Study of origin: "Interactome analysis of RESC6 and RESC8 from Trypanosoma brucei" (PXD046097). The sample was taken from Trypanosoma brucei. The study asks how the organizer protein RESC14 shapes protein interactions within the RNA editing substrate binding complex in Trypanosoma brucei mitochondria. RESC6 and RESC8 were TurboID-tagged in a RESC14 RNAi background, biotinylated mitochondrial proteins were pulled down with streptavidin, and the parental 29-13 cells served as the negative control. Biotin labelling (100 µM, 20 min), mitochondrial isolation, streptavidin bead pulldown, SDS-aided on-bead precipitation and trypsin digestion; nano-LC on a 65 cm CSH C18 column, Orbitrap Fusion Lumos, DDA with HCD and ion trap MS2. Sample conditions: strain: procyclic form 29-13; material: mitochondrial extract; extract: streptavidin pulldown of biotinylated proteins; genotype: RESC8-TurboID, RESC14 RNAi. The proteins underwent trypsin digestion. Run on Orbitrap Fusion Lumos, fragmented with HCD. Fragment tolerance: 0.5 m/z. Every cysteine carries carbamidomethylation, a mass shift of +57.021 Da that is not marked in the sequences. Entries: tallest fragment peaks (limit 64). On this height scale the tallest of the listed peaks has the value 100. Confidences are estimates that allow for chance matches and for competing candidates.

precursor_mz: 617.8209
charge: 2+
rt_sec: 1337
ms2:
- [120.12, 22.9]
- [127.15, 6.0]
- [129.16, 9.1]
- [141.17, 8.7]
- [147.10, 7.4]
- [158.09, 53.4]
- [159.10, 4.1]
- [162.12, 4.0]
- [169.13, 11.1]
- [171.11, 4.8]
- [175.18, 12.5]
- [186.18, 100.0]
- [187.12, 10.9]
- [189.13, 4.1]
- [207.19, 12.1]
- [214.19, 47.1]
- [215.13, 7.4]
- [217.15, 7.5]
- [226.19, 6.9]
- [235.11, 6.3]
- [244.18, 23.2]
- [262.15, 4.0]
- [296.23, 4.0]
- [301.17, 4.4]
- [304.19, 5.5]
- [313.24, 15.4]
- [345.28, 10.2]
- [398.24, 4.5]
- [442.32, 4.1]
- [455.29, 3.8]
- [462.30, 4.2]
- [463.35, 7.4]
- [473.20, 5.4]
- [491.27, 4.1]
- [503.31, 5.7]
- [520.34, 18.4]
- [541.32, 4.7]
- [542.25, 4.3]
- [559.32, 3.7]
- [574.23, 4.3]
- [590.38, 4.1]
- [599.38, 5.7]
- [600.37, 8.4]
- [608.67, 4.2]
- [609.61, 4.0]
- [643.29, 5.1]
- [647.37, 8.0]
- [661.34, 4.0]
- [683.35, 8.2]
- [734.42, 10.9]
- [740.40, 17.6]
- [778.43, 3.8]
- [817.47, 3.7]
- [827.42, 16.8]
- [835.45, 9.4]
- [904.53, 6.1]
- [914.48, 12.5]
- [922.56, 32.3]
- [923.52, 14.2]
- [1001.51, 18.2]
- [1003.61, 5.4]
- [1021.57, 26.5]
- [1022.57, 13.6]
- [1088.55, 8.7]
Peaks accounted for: 147.10: y(1) +K, 244.18: y(2) +P, 345.28: y(3) +T, 503.31: y(5) +SA, 590.38: y(6) +S, 647.37: y(7) +G, 734.42: y(8) +S, 835.45: y(9) +T, 922.56: y(10) +S, 1021.57: y(11) +V, 214.19: b(2) +NV, 313.24: b(3) +V, 1088.55: b(12), 129.16: y(1)-H2O, 226.19: y(2)-H2O, 398.24: y(4)-H2O, 817.47: y(9)-H2O, 904.53: y(10)-H2O, 1003.61: y(11)-H2O, 296.23: b(3)-NH3, 186.18: a(2), 923.52: y(10) M+1, 1022.57: y(11) M+1
Peptide call: NVVSTSGSSATPK
Conf.: secure
Elemental formula: C50H87N15O21; Theoretical neutral mass: 1233.6201 Da; Bonds covered: 10 of 12; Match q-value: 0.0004; Protein: Phytoene synthase (Tb11.01.1660, Q383T9); Neutral mass: 1233.627 Da